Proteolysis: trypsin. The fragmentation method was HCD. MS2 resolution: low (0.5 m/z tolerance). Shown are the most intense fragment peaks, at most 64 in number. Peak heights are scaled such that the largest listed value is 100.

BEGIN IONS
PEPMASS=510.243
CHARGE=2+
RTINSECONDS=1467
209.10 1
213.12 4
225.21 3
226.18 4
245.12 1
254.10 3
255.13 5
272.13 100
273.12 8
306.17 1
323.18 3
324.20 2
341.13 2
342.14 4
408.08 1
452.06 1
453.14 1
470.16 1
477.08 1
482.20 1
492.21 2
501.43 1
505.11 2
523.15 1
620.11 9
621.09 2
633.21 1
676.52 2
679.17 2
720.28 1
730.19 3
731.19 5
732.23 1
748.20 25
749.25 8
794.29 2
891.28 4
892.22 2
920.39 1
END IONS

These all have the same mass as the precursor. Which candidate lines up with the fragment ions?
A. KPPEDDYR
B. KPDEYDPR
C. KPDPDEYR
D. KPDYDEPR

Best fit: B
Matching b and y ions: 7 for A, 9 for B, 6 for C and 7 for D.

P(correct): 99%
Interpreted peaks:
- 226.18: b2
- 254.10: y2-H2O
- 255.13: y2-NH3
- 272.13: y2
- 323.18: b3-H2O
- 341.13: b3
- 730.19: b6-H2O
- 731.19: b6-NH3
- 732.23: b6-NH3 iso1
- 748.20: b6
- 749.25: b6 iso1
- 891.28: y7
- 892.22: y7 iso1